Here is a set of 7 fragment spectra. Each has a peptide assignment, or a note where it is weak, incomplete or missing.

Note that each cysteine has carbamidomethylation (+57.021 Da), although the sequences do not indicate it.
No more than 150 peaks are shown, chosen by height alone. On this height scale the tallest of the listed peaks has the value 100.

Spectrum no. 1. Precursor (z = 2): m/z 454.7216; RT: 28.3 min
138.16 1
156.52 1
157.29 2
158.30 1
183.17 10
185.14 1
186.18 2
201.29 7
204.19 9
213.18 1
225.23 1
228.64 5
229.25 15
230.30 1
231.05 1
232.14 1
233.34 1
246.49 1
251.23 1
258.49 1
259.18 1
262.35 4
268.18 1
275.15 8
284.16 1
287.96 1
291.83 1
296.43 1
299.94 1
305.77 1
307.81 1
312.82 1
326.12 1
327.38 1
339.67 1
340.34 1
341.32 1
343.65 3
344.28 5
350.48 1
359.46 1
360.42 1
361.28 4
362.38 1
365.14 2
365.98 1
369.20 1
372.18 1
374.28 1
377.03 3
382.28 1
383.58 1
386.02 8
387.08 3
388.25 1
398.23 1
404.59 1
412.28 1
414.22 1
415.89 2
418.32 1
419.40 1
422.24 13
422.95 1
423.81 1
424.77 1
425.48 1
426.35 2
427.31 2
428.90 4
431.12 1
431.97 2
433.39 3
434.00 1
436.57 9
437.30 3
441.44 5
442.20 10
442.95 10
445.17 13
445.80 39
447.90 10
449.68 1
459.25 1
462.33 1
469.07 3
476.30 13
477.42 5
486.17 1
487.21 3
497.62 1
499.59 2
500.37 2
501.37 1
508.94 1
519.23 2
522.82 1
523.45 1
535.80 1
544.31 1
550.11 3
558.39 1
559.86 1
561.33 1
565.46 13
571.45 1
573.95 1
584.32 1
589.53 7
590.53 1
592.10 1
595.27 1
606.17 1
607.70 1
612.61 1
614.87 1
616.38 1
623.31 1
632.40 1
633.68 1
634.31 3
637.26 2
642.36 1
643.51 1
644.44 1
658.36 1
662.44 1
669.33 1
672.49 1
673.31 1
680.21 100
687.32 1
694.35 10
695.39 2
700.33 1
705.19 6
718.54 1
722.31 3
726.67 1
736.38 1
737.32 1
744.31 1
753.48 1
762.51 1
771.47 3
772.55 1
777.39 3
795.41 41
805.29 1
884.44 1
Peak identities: 680.21 y6+ | 795.41 y7+ | 445.80 p-H2O++ | 229.25 b2+ | 422.24 y4+ | 565.46 y5+ | 204.19 y2+ | 275.15 y3+ | 201.29 a2+ | 705.19 b6+ | 344.28 b3+ | 634.31 b5+ | 487.21 b4+ | 469.07 b4-H2O+ | 777.39 y7-H2O+
Likeliest peptide: LDDE[Methyl]FAGK [probable]
Elemental formula: C40H61N9O15
Monoisotopic mass: 907.4287 Da
Intensity explained: 51%
Backbone bonds with an ion: 6 of 7

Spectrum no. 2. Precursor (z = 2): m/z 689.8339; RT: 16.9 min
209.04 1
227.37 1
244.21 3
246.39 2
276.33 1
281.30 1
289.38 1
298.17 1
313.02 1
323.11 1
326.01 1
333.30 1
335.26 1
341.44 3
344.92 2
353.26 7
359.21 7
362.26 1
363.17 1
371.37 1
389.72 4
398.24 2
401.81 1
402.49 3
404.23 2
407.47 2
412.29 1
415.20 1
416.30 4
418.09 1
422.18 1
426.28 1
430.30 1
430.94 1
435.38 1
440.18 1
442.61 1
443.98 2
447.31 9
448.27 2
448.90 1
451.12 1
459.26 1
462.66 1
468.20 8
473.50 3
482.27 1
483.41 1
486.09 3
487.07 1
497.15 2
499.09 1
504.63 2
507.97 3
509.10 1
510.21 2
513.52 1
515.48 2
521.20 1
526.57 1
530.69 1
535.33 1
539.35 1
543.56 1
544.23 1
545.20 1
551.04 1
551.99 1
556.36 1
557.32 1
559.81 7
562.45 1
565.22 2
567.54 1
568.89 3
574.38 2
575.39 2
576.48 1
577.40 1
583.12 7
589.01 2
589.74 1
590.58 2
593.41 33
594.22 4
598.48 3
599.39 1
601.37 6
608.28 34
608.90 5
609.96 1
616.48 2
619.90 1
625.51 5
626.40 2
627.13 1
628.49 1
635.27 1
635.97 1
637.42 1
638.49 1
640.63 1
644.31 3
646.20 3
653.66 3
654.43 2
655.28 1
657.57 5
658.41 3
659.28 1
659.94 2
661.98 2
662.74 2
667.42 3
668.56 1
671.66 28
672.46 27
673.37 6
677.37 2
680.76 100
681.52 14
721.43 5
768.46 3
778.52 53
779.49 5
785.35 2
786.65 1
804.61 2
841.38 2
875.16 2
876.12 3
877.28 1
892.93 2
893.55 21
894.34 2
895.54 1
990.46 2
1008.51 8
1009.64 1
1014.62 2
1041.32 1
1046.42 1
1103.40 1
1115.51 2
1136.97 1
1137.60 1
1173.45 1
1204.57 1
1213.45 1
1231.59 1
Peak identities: 680.76 p-H2O++ | 778.52 y7+ | 593.41 y5+ | 893.55 y8+ | 447.31 y8++ | 1008.51 y9+ | 468.20 b4-H2O+ | 353.26 b3-H2O+ | 601.37 b5+ | 779.49 y7+ iso1 | 721.43 y6+ | 625.51 y11++ | 594.22 y5+ iso1 | 768.46 b7-H2O+ | 568.89 y10++ | 575.39 y5-H2O+ | 246.39 y2+ | 990.46 y9-H2O+ | 576.48 y5-H2O+ iso1 | 1009.64 y9+ iso1
Likeliest peptide: ELQDN[Deamidated]GKPYSAR [confident]
Elemental formula: C58H91N17O22
Monoisotopic mass: 1377.6525 Da
Intensity explained: 47%
Backbone bonds with an ion: 8 of 11

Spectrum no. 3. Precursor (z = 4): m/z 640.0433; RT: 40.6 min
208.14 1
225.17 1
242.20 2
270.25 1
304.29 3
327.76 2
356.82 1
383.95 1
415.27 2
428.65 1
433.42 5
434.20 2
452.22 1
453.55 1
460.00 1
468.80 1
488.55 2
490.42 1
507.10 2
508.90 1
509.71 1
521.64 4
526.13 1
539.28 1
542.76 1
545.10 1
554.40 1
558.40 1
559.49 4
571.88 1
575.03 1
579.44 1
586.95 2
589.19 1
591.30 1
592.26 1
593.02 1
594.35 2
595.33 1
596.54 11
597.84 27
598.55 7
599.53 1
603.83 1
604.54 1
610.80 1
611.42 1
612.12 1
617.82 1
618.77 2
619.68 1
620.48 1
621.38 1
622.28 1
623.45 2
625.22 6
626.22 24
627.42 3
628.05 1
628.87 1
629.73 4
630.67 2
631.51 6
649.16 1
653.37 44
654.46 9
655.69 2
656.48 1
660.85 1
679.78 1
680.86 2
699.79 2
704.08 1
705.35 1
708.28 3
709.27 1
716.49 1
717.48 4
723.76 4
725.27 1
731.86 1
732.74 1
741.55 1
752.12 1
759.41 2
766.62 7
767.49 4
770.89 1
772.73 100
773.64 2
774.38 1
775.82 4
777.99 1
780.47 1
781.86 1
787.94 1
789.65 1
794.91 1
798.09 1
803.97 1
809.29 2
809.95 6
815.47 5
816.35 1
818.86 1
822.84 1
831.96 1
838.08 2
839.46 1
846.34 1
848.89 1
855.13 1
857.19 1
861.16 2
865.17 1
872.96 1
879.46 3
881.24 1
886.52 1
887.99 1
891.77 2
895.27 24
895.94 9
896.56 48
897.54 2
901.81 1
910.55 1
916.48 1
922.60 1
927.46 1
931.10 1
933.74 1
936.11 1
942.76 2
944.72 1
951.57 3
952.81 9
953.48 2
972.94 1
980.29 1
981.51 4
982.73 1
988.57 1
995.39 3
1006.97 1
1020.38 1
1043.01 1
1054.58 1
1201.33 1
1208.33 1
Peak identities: 772.73 y19+++ or b13-H2O++ | 896.56 b15++ | 653.37 y5+ | 597.84 b10-H2O++ | 596.54 y4+ | 952.81 b16++ | 654.46 y5+ iso1 | 766.62 y6+ | 433.42 y3+ | 767.49 y6+ iso1 | 981.51 b17++ | 304.29 y2+ | 242.20 b2+
Likeliest peptide: IQFEWAAHN[Deamidated]NHNVNDIGYEER [unlikely] or IQFEWAAHNN[Deamidated]HNVNDIGYEER [unlikely] or IQFEWAAHNNHN[Deamidated]VNDIGYEER [unlikely]
These differ only in where the modification sits.

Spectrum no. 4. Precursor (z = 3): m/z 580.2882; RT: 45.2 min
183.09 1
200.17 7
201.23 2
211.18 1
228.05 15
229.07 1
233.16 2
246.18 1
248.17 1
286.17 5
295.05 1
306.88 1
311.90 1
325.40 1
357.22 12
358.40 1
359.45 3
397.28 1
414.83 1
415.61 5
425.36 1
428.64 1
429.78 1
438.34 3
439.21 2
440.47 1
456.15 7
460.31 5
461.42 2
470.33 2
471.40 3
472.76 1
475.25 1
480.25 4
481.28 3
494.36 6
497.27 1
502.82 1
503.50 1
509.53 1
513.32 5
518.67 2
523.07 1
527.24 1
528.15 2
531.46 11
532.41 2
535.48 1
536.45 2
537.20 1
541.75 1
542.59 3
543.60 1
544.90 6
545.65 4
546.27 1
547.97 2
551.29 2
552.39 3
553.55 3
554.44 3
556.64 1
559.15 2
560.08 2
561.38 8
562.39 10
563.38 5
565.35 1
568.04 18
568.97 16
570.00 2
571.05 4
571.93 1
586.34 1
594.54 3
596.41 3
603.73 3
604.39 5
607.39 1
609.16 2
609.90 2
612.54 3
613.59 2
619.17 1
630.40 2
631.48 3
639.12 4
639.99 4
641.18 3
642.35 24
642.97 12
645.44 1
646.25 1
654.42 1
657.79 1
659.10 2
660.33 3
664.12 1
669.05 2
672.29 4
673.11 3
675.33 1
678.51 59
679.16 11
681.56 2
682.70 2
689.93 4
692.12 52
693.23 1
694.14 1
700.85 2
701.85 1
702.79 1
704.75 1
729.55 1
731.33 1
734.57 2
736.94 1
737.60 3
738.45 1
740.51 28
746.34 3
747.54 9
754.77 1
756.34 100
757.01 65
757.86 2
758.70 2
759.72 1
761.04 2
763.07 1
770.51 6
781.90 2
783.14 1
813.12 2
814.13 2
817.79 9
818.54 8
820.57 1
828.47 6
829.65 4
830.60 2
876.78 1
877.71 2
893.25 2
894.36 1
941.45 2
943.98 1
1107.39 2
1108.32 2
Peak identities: 756.34 y14++ | 692.12 y13++ | 642.35 y12++ | 228.05 b2+ | 357.22 b3+ | 747.54 y14-H2O++ | 471.40 y9++ | 551.29 b5-H2O+ | 358.40 b3+ iso1
Likeliest peptide: NLEVLNDIAYAN[Ammonia-loss]GGHR [likely]

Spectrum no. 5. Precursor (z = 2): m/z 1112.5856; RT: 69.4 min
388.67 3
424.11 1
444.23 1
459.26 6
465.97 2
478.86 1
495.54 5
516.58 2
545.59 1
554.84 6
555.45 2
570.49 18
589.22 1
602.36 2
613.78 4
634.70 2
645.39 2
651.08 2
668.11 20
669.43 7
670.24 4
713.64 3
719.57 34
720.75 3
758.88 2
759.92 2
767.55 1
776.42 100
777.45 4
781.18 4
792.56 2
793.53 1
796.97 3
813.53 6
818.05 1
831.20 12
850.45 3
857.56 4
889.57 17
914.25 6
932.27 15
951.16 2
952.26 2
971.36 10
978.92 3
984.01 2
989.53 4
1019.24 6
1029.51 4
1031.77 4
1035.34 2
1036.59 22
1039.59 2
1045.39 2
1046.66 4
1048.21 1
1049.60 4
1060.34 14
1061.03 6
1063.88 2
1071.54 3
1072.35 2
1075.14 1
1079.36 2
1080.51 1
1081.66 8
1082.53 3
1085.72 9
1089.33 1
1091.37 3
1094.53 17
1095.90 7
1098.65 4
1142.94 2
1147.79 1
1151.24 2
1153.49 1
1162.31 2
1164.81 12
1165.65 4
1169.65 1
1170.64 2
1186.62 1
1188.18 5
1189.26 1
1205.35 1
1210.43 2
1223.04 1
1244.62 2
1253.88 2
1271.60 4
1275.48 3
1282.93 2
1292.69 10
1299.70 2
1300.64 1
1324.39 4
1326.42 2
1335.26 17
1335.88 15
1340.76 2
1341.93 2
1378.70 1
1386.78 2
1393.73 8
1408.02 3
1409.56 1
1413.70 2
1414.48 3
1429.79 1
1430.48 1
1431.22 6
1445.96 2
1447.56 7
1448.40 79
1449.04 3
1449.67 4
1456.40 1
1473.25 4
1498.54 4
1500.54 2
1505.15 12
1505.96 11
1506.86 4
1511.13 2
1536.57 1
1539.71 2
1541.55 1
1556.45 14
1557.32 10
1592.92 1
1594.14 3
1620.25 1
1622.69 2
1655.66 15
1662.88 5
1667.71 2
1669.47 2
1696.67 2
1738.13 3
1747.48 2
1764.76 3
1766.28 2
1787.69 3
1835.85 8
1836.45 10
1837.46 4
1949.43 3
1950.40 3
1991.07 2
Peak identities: 776.42 y7+ | 1448.40 b13+ | 719.57 y6+ | 1036.59 y9+ | 668.11 b6+ | 889.57 y8+ | 932.27 b8+ | 1060.34 b10+ | 1556.45 y14+ | 831.20 b7+ | 1164.81 y10+ | 1557.32 y14+ iso1 | 971.36 b9-H2O+ | 1292.69 y12+ | 1393.73 y13+ | 914.25 b8-H2O+ | 459.26 y4+ | 1165.65 y10+ iso1 | 777.45 y7+ iso1 | 989.53 b9+ | 720.75 y6+ iso1 | 1275.48 y12-NH3+ | 1539.71 y14-NH3+
Likeliest peptide: [Formyl]-LANDLLYTGAQFLGPYALQK [probable]
Elemental formula: C104H158N24O30
Monoisotopic mass: 2223.1576 Da
Intensity explained: 48%
Backbone bonds with an ion: 10 of 19

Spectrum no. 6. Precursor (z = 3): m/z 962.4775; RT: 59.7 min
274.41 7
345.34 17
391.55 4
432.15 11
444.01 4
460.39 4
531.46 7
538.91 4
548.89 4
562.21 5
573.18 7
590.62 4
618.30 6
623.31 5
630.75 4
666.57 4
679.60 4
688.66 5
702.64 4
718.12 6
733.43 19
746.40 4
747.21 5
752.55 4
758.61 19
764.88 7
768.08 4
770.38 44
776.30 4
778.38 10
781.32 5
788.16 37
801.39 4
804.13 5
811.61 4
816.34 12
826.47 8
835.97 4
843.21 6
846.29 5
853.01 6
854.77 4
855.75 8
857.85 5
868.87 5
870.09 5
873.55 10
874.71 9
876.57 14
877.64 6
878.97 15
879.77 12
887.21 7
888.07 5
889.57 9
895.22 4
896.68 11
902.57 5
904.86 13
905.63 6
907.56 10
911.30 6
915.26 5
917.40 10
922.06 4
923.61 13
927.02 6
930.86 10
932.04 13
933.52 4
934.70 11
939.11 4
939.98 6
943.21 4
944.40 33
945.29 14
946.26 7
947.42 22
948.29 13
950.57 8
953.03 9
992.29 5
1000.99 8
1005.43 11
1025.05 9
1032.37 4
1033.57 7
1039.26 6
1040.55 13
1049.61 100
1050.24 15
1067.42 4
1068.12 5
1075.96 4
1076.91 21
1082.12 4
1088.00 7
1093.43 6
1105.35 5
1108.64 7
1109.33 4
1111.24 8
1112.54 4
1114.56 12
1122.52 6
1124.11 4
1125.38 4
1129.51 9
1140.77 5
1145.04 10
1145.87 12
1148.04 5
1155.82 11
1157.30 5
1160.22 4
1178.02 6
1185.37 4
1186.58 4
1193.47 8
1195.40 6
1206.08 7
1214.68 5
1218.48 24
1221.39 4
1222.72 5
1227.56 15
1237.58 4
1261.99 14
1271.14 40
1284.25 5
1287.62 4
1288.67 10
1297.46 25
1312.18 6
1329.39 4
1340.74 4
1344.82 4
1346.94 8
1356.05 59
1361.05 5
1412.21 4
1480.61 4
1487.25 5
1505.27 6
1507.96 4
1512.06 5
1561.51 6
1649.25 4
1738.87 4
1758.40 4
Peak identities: 1049.61 y20++ | 1356.05 b28++ | 770.38 b9-H2O+ | 1271.14 b26++ | 788.16 b9+ | 947.42 y9+ | 1076.91 b22++ or y10+ | 733.43 y7+ | 345.34 y3+ | 1227.56 b25++ | 878.97 y17++ | 876.57 y8+ | 1040.55 y20-H2O++ | 948.29 y9+ iso1 | 896.68 b19-H2O++ | 432.15 y4+ | 1005.43 b21++ | 1129.51 b12+ | 1000.99 y19++ | 531.46 y5+ | 618.30 y6+ | 877.64 y8+ iso1 | 1214.68 y24++ | 1157.30 y23++ | 1340.74 b14+
Likeliest peptide: GTVVTDGGTPPFPNGIDIAEAE[Methyl]DSVSAVR [probable]
Elemental formula: C124H197N33O46
Monoisotopic mass: 2884.4090 Da
Intensity explained: 38%
Backbone bonds with an ion: 14 of 28

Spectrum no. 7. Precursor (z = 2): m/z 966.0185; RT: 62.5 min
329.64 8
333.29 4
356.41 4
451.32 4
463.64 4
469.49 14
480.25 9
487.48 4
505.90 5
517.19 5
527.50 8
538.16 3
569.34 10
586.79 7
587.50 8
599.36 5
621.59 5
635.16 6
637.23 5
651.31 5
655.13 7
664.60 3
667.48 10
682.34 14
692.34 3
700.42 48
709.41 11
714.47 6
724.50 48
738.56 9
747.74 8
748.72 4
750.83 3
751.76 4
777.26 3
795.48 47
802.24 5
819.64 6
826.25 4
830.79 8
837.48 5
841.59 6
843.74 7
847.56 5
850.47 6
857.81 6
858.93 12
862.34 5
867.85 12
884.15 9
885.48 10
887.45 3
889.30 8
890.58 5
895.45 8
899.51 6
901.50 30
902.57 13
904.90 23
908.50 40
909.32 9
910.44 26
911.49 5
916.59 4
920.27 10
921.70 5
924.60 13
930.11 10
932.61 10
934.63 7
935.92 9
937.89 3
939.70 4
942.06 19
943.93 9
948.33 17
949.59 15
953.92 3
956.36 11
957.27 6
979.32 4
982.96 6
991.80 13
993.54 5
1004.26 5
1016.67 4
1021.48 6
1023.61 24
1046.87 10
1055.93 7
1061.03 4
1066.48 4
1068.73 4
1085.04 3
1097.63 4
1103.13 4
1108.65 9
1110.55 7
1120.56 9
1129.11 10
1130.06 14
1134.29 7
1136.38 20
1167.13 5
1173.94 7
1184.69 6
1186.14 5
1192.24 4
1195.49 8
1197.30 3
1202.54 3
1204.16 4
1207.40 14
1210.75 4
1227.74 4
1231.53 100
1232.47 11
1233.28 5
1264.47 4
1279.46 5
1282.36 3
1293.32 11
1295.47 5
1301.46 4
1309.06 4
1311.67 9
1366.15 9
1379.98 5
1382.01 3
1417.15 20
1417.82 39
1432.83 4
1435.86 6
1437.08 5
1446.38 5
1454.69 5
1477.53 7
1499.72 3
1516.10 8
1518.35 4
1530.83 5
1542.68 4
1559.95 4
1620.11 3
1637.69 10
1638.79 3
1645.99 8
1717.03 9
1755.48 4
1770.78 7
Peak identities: 1231.53 y12+ | 700.42 b6+ | 724.50 y7+ | 795.48 y8+ | 908.50 y9+ | 1417.82 y13+ | 910.44 b8+ | 1023.61 b9+ | 682.34 b6-H2O+ | 858.93 y16++ | 1232.47 y12+ iso1 | 709.41 y13++ | 1637.69 b16+ | 667.48 y6+ | 909.32 y9+ iso1 | 1717.03 y16+ | 830.79 y15++ | 1021.48 y10+ | 1435.86 b14+ | 1530.83 y14+ | 911.49 b8+ iso1 | 1638.79 b16+ iso1
Likeliest peptide: ITGEIWPLILAGGNSN[Deamidated]FK [likely] or ITGEIWPLILAGGN[Deamidated]SNFK [unlikely]
These differ only in where the modification sits.

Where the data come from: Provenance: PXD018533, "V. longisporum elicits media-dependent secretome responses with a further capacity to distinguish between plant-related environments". Derived from Verticillium longisporum. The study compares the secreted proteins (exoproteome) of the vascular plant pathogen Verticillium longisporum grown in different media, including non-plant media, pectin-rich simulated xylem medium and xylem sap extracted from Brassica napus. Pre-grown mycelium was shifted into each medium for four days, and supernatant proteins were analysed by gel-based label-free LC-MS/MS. Conditions of this sample: strain: Vl43; material: culture supernatant (exoproteome); medium: simulated xylem medium; time: 4 days in test medium after 4 days pre-culture. Peptides were produced with trypsin as the protease. Spectra were recorded on LTQ Orbitrap Velos using CID fragmentation. Fragment m/z values are accurate only to about 0.5.